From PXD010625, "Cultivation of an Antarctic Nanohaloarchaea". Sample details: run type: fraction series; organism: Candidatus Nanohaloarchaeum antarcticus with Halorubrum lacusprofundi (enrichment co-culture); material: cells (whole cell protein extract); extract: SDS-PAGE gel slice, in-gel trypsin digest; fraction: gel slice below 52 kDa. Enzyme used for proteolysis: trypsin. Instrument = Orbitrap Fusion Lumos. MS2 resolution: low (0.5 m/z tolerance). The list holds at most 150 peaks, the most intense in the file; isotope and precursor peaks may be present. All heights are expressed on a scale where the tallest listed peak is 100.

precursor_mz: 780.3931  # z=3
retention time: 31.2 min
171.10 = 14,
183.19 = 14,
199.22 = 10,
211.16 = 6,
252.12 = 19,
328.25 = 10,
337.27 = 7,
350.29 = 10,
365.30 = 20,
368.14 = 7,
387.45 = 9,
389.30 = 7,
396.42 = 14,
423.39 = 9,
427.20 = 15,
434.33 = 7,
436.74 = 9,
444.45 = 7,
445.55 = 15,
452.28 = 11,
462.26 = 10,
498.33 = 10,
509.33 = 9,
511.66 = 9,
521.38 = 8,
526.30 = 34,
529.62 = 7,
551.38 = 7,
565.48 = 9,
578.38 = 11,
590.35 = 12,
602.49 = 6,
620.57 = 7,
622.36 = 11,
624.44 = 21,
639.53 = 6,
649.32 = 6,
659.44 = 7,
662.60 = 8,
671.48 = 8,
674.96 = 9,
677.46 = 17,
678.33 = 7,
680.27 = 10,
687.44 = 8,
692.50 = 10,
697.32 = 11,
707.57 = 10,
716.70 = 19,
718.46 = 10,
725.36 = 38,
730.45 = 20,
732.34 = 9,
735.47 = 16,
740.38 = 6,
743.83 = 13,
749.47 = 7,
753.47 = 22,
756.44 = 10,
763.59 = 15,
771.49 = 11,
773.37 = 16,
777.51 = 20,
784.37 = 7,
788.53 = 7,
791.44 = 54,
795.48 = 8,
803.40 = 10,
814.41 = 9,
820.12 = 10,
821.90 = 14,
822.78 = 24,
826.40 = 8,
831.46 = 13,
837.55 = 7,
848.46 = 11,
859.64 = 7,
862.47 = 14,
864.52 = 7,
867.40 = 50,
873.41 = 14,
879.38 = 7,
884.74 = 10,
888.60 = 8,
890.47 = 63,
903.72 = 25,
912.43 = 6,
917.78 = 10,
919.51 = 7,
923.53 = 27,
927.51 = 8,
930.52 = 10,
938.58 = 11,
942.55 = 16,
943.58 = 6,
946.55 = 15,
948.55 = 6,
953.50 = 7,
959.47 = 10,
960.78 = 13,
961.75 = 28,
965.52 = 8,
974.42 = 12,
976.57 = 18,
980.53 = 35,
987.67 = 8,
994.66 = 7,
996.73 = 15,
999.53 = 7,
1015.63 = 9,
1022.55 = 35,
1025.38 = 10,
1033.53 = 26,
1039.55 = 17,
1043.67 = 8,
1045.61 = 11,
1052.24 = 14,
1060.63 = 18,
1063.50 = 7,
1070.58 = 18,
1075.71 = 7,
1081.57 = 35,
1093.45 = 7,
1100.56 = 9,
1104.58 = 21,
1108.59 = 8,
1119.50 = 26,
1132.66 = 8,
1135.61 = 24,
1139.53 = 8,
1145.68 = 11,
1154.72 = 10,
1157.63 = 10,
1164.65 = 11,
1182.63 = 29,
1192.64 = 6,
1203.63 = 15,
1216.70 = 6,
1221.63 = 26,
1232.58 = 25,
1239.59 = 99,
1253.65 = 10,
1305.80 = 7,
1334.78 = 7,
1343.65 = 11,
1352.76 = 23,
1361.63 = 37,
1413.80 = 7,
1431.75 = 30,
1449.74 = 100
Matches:
- GGHIPGASNVPIGTTLNED[Carbamidomethyl]GTFK, 50%
- GGHIPGASNVPIGTTLNEDGTFK[Carbamidomethyl], 10%
Annotated peaks, taking the likeliest candidate:
452.28,y4
624.44,y5
753.47,y6
867.40,y7
980.53,y8
1081.57,y9
1182.63,y10
1239.59,y11
620.57,y11^2+
1352.76,y12
1449.74,y13
725.36,y13^2+
252.12,b3
365.30,b4
183.19,b4^2+
462.26,b5
590.35,b7
791.44,b9
396.42,b9^2+
890.47,b10
987.67,b11
1100.56,b12
1157.63,b13
1063.50,y9-H2O
1164.65,y10-H2O
1132.66,y22-H2O^2+
659.44,b8-H2O
337.27,a4
862.47,a10